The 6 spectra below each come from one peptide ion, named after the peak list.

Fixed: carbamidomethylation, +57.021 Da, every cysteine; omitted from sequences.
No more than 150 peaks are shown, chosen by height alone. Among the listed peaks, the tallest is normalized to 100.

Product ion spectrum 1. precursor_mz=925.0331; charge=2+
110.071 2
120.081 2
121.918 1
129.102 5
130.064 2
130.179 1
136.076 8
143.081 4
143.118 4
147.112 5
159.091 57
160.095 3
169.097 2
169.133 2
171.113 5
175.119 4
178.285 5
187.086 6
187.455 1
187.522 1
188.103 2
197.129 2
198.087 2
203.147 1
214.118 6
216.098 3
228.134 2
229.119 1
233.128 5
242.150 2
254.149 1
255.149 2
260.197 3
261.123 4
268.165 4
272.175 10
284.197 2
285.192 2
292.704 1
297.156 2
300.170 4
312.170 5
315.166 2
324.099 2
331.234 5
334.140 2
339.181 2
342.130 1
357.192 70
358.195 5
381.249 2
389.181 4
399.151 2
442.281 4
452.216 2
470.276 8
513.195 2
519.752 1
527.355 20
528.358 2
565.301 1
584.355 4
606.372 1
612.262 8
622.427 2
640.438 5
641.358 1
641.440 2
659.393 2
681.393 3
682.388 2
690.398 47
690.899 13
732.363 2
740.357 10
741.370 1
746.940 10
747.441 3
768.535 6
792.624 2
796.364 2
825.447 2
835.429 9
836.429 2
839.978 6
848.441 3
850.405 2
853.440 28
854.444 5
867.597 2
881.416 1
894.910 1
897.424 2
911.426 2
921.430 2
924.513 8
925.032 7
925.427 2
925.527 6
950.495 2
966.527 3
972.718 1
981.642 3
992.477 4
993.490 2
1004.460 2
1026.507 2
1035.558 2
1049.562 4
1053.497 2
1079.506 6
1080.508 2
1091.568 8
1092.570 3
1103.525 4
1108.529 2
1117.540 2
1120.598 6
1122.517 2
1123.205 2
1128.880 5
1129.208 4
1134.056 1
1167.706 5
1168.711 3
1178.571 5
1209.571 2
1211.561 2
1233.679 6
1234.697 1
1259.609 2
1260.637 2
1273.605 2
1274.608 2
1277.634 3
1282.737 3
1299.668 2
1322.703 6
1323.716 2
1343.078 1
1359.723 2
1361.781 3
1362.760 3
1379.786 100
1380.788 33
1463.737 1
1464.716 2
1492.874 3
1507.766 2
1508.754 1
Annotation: 147.112 y1 +K, 260.197 y2 +I, 331.234 y3 +A, 527.355 y5 +PV, 640.438 y6 +I, 768.535 y7 +K, 867.597 y8 +V, 981.642 y9 +N, 1167.706 y11 +GE, 584.355 y11 2+, 1282.737 y12 +D, 1379.786 y13 +P, 690.398 y13 2+, 1492.874 y14 +I, 746.940 y14 2+, 839.978 y15 2+ +W, 171.113 b2 +GI, 357.192 b3 +W, 470.276 b4 +I, 1322.703 b12, 129.102 y1-H2O, 1361.781 y13-H2O, 1362.760 y13-NH3, 681.393 y13-H2O 2+, 339.181 b3-H2O, 850.405 b8-H2O, 143.118 a2, 442.281 a4, 925.032 precursor 2+, 169.133 int(PV-CO), 197.129 int(PV), 214.118 int(NV), 268.165 int(PVA), 272.175 int(IW-CO), 284.197 int(VAI), 300.170 int(IW), 381.249 int(IPVA), 399.151 int(PDGE), 513.195 int(PDGEN), 612.262 int(PDGENV), 159.091 W immonium, 160.095 W immonium isotope, 358.195 b3 isotope, 528.358 y5 isotope, 641.440 y6 isotope, 690.899 y13 2+ isotope, 747.441 y14 2+ isotope, 925.527 precursor 2+ isotope, 1168.711 y11 isotope, 1323.716 b12 isotope, 1380.788 y13 isotope
Peptide call: GIWIPDGENVKIPVAIK
Probability: 99%
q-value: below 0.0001
Organism: Homo sapiens
Residues whose order the peaks leave open: G1-I2, G7-E8, P13-V14

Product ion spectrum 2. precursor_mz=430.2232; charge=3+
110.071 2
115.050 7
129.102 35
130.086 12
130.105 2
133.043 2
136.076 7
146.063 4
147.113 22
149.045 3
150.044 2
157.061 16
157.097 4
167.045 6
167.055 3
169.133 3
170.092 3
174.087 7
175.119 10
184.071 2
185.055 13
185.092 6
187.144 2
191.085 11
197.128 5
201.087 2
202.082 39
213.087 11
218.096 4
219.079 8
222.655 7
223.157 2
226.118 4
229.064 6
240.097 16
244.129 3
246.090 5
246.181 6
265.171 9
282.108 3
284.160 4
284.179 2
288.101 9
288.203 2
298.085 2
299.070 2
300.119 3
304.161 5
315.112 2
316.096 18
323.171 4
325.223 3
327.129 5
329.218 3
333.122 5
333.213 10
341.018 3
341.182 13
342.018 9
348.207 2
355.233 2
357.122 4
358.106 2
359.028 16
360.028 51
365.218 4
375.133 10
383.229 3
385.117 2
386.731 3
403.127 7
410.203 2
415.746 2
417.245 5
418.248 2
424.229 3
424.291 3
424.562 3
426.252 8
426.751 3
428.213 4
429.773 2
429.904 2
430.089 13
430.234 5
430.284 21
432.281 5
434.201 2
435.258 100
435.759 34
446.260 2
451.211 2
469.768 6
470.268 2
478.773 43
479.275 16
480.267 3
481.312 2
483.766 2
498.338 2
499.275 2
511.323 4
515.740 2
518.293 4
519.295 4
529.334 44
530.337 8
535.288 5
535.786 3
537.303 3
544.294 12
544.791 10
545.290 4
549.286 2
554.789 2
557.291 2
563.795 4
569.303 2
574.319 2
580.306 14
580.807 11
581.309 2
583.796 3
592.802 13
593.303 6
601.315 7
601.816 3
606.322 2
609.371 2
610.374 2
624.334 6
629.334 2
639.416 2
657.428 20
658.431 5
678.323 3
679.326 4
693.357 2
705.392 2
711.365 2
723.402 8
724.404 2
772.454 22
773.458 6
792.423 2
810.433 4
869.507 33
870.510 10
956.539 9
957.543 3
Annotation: 147.113 y1 +K, 246.181 y2 +V, 333.213 y3 +S, 432.281 y4 +V, 529.334 y5 +P, 265.171 y5 2+, 657.428 y6 +K, 329.218 y6 2+, 772.454 y7 +D, 386.731 y7 2+, 869.507 y8 +P, 435.258 y8 2+, 956.539 y9 +S, 478.773 y9 2+, 544.294 y10 2+ +M, 601.315 y11 2+ +N, 202.082 b2 +SN, 333.122 b3 +M, 129.102 y1-H2O, 130.086 y1-NH3, 511.323 y5-H2O, 639.416 y6-H2O, 426.252 y8-H2O 2+, 469.768 y9-H2O 2+, 535.288 y10-H2O 2+, 592.802 y11-NH3 2+, 184.071 b2-H2O, 185.055 b2-NH3, 315.112 b3-H2O, 316.096 b3-NH3, 403.127 b4-NH3, 174.087 a2, 157.097 int(SP-CO), 169.133 int(PV-CO), 185.092 int(SP), 191.085 int(MS-CO), 197.128 int(PV), 213.087 int(PD), 218.096 int(NM-CO), 219.079 int(MS), 244.129 int(DK), 246.090 int(NM), 282.108 int(SPD-H2O), 284.160 int(PVS), 300.119 int(SPD), 325.223 int(KPV), 341.182 int(PDK), 383.229 int(PVSV), 428.213 int(SPDK), 537.303 int(PDKPV), 624.334 int(PDKPVS), 130.105 y1-H2O isotope, 426.751 y8-H2O 2+ isotope, 435.759 y8 2+ isotope, 470.268 y9-H2O 2+ isotope, 479.275 y9 2+ isotope, 530.337 y5 isotope, 535.786 y10-H2O 2+ isotope, 544.791 y10 2+ isotope, 545.290 y10 2+ 2nd isotope, 593.303 y11-NH3 2+ isotope, 601.816 y11 2+ isotope, 658.431 y6 isotope, 773.458 y7 isotope, 870.510 y8 isotope, 957.543 y9 isotope
Peptide call: SNMSPDKPVSVK
Probability: 99%
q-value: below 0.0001
Residues whose order the peaks leave open: none

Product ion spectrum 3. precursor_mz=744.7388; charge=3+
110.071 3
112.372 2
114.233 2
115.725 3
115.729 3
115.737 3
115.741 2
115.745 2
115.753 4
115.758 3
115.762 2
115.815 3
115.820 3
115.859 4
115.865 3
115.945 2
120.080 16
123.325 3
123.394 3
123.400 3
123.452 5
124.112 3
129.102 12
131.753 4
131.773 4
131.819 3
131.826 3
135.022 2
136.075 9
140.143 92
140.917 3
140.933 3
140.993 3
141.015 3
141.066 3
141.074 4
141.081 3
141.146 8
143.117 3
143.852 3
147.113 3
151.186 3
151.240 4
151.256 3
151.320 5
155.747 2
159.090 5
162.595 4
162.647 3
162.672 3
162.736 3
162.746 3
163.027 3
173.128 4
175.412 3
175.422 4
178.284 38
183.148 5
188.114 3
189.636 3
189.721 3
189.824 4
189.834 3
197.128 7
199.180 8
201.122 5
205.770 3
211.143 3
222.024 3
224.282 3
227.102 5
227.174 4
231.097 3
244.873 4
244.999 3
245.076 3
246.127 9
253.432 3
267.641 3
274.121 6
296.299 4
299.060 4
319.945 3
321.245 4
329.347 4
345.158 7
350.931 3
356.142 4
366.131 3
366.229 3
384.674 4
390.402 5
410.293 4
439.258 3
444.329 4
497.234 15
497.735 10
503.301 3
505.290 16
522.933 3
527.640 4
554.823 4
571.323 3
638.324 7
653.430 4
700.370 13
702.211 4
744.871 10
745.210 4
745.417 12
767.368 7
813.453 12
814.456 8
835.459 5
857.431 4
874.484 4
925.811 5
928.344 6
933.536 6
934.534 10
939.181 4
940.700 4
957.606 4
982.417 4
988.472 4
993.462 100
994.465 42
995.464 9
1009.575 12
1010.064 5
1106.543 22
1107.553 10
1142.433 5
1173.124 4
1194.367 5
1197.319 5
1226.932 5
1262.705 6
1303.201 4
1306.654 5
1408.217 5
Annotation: 638.324 y5, 767.368 y6 +E, 993.462 y8 +PE, 497.234 y8 2+, 1106.543 y9 +L, 1306.654 y11 +TV, 274.121 b2 +CL, 345.158 b3 +A, 571.323 b5 +LL, 700.370 b6 +E, 813.453 b7 +L, 1009.575 b9-H2O, 246.127 a2, 356.142 int(PEE), 120.080 F immonium, 497.735 y8 2+ isotope, 814.456 b7 isotope, 994.465 y8 isotope, 995.464 y8 2nd isotope, 1107.553 y9 isotope
Peptide call: CLALLELLTVLPEEFQTSR
Probability: 99%
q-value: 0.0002
Organism: Homo sapiens
Residues whose order the peaks leave open: C1-L2, T9-V10, P12-E13, F15-R19

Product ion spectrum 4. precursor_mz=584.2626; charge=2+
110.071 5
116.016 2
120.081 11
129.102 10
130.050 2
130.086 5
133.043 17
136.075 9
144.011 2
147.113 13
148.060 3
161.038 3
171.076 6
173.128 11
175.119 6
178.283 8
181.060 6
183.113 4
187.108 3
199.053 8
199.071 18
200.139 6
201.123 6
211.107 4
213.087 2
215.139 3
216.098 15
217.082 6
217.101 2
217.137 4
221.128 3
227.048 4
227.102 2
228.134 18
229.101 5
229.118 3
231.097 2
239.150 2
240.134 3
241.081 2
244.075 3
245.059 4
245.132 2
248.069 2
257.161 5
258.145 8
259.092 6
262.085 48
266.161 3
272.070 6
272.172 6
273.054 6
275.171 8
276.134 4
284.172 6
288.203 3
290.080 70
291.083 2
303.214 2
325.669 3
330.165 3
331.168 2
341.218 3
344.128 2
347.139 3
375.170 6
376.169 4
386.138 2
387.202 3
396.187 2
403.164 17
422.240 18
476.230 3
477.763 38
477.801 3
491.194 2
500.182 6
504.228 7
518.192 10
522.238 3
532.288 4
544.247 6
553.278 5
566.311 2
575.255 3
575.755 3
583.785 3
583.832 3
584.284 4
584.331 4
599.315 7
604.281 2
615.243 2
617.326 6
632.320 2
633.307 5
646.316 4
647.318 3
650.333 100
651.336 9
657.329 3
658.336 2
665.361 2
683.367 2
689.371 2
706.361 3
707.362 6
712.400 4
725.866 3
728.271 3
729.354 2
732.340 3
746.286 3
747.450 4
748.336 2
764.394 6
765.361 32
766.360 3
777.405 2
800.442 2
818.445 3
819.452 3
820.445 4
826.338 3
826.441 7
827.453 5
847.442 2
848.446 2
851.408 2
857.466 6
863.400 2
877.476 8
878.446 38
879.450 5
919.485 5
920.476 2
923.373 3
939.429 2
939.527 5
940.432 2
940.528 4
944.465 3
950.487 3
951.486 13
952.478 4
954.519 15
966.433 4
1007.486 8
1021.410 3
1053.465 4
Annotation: 147.113 y1 +K, 275.171 y2 +Q, 422.240 y3 +F, 553.278 y4 +M, 650.333 y5 +P, 325.669 y5 2+, 765.361 y6 +D, 878.446 y7 +I, 1007.486 y8 +E, 290.080 b2 +CE, 403.164 b3 +I, 518.192 b4 +D, 615.243 b5 +P, 746.286 b6 +M, 1021.410 b8 +FQ, 129.102 y1-H2O, 130.086 y1-NH3, 257.161 y2-H2O, 258.145 y2-NH3, 633.307 y5-NH3, 748.336 y6-NH3, 272.070 b2-H2O, 500.182 b4-H2O, 728.271 b6-H2O, 133.043 a1, 262.085 a2, 375.170 a3, 575.255 precursor-H2O 2+, 201.123 int(ID-CO), 213.087 int(DP), 229.101 int(PM), 229.118 int(ID), 276.134 int(FQ), 344.128 int(DPM), 376.169 int(PMF), 491.194 int(DPMF), 504.228 int(PMFQ), 120.081 F immonium, 291.083 b2 isotope, 575.755 precursor-H2O 2+ isotope, 651.336 y5 isotope, 766.360 y6 isotope, 879.450 y7 isotope
Peptide call: CEIDPMFQK
Probability: 99%
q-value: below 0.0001
Organism: Homo sapiens
Residues whose order the peaks leave open: none

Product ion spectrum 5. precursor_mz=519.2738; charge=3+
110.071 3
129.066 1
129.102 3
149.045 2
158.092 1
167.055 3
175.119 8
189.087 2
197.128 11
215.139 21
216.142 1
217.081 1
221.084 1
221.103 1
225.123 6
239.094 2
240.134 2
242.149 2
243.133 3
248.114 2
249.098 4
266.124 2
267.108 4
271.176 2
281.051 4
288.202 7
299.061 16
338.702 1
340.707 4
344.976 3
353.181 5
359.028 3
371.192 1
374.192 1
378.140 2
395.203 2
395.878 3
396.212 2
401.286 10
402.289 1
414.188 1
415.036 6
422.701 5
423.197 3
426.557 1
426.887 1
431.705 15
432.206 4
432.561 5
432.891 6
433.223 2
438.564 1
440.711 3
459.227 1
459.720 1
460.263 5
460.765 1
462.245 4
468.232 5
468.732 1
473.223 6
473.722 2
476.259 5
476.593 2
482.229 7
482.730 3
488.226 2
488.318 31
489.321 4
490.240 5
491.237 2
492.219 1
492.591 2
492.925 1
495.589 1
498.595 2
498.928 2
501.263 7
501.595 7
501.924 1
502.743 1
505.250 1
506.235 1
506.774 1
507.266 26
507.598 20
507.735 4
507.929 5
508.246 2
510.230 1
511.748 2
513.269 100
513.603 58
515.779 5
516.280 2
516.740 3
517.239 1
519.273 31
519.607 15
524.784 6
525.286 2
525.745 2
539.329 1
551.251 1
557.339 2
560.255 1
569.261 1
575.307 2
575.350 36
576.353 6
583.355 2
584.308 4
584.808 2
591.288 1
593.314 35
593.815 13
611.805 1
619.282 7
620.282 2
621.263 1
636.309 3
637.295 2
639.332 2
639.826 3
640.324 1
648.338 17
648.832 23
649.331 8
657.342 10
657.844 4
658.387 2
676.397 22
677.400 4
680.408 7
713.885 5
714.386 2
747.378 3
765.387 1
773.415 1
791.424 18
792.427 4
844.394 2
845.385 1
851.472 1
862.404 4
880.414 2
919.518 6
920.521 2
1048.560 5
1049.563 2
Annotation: 175.119 y1 +R, 288.202 y2 +L, 401.286 y3 +L, 488.318 y4 +S, 575.350 y5 +S, 676.397 y6 +T, 338.702 y6 2+, 791.424 y7 +D, 919.518 y8 +K, 460.263 y8 2+, 1048.560 y9 +E, 524.784 y9 2+, 593.314 y10 2+ +H, 395.878 y10 3+, 657.342 y11 2+ +Q, 438.564 y11 3+, 713.885 y12 2+ +L, 476.259 y12 3+, 243.133 b2 +EL, 371.192 b3 +Q, 508.246 b4 +H, 637.295 b5 +E, 765.387 b6 +K, 880.414 b7 +D, 440.711 b7 2+, 491.237 b8 2+ +T, 158.092 y1-NH3, 271.176 y2-NH3, 557.339 y5-H2O, 658.387 y6-H2O, 773.415 y7-H2O, 515.779 y9-H2O 2+, 584.308 y10-H2O 2+, 648.338 y11-H2O 2+, 648.832 y11-NH3 2+, 225.123 b2-H2O, 353.181 b3-H2O, 490.240 b4-H2O, 619.282 b5-H2O, 747.378 b6-H2O, 374.192 b6-H2O 2+, 862.404 b7-H2O, 431.705 b7-H2O 2+, 482.229 b8-H2O 2+, 525.745 b9-H2O 2+, 569.261 b10-H2O 2+, 215.139 a2, 513.269 precursor-H2O 3+, 519.273 precursor 3+, 189.087 int(TS), 217.081 int(DT), 242.149 int(LQ), 249.098 int(HE-H2O), 266.124 int(QH), 267.108 int(HE), 395.203 int(HEK), 432.206 int(KDTS), 510.230 int(HEKD), 110.071 H immonium, 216.142 a2 isotope, 396.212 y10 3+ isotope, 402.289 y3 isotope, 460.765 y8 2+ isotope, 476.593 y12 3+ isotope, 482.730 b8-H2O 2+ isotope, 489.321 y4 isotope, 513.603 precursor-H2O 3+ isotope, 516.280 y9-H2O 2+ isotope, 519.607 precursor 3+ isotope, 525.286 y9 2+ isotope, 576.353 y5 isotope, 584.808 y10-H2O 2+ isotope, 593.815 y10 2+ isotope, 620.282 b5-H2O isotope, 649.331 y11-NH3 2+ isotope, 657.844 y11 2+ isotope, 677.400 y6 isotope, 714.386 y12 2+ isotope, 792.427 y7 isotope, 920.521 y8 isotope, 1049.563 y9 isotope
Peptide call: ELQHEKDTSSLLR
Probability: 99%
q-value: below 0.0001
Organism: Homo sapiens
Residues whose order the peaks leave open: none

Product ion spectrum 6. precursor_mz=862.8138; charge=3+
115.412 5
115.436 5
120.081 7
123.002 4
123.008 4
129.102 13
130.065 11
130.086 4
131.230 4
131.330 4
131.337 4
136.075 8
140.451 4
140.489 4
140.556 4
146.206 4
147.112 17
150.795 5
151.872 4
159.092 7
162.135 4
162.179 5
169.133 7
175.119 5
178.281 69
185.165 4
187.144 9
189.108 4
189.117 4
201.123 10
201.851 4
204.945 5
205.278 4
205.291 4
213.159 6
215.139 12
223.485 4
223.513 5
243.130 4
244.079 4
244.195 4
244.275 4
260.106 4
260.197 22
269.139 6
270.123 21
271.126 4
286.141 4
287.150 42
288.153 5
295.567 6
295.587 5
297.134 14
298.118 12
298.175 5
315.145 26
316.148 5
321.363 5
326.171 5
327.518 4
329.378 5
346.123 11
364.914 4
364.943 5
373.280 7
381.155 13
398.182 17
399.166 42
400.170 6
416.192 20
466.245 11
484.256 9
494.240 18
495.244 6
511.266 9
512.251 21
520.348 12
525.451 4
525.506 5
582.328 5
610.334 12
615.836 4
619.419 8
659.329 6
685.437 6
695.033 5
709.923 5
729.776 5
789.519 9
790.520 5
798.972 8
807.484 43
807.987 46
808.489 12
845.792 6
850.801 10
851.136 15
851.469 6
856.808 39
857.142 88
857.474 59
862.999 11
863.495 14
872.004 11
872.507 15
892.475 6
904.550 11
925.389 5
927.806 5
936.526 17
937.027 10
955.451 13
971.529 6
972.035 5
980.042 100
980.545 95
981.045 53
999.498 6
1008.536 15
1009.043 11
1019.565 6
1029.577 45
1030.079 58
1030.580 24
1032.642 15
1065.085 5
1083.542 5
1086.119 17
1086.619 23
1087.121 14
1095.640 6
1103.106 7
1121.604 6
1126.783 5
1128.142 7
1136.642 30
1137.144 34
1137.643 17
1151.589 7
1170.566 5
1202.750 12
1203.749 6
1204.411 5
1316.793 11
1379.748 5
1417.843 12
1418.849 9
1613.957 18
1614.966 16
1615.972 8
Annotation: 147.112 y1 +K, 260.197 y2 +L, 373.280 y3 +L, 187.144 y3 2+, 520.348 y4 +F, 619.419 y5 +V, 789.519 y7 +GI, 904.550 y8 +D, 1032.642 y9 +K, 1202.750 y11 +GL, 1316.793 y12 +N, 1417.843 y13 +T, 1613.957 y15 +PV, 807.484 y15 2+, 872.004 y16 2+ +E, 936.526 y17 2+ +E, 980.042 y18 2+ +S, 1029.577 y19 2+ +V, 1086.119 y20 2+ +L, 1136.642 y21 2+ +T, 315.145 b2 +QW, 416.192 b3 +T, 129.102 y1-H2O, 130.086 y1-NH3, 798.972 y15-NH3 2+, 971.529 y18-NH3 2+, 297.134 b2-H2O, 298.118 b2-NH3, 398.182 b3-H2O, 399.166 b3-NH3, 511.266 b4-H2O, 512.251 b4-NH3, 610.334 b5-H2O, 955.451 b8-H2O, 287.150 a2, 856.808 precursor-H2O 3+, 857.142 precursor-NH3 3+, 185.165 int(LV-CO), 201.123 int(VT), 213.159 int(LV), 215.139 int(TL), 286.141 int(DGI), 298.175 int(PVT), 316.148 int(VSE), 326.171 int(EPV), 346.123 int(SEE), 582.328 int(PVTNGL), 120.081 F immonium, 159.092 W immonium, 288.153 a2 isotope, 400.170 b3-NH3 isotope, 790.520 y7 isotope, 807.987 y15 2+ isotope, 808.489 y15 2+ 2nd isotope, 857.474 precursor-NH3 3+ isotope, 872.507 y16 2+ isotope, 937.027 y17 2+ isotope, 972.035 y18-NH3 2+ isotope, 980.545 y18 2+ isotope, 981.045 y18 2+ 2nd isotope, 1030.079 y19 2+ isotope, 1030.580 y19 2+ 2nd isotope, 1086.619 y20 2+ isotope, 1087.121 y20 2+ 2nd isotope, 1137.144 y21 2+ isotope, 1137.643 y21 2+ 2nd isotope, 1203.749 y11 isotope, 1418.849 y13 isotope, 1614.966 y15 isotope, 1615.972 y15 2nd isotope
Peptide call: QWTLVSEEPVTNGLKDGIVFLLK
Probability: 99%
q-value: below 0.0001
Organism: Homo sapiens
Residues whose order the peaks leave open: Q1-W2, P9-V10, G13-L14, G17-I18

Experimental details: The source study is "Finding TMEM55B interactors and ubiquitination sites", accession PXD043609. Organism: Homo sapiens. The study asks how the lysosomal protein TMEM55B coordinates cellular responses to oxidative stress. GFP-tagged TMEM55B (wild type or the PPXY-motif mutant P66A) was immunoprecipitated from U2OS cells treated with or without sodium arsenite, and the interactors and ubiquitination sites of TMEM55B were identified by mass spectrometry. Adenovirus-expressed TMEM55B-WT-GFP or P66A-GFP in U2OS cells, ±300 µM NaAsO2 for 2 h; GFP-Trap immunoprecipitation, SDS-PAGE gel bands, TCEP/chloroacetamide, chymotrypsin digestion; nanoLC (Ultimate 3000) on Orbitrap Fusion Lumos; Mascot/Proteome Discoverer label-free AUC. Sample details: strain: U2OS; material: cells; genotype: overexpression of TMEM55B-GFP; extract: GFP immunoprecipitation, gel bands. Spectra from Orbitrap Fusion Lumos, fragmentation method HCD.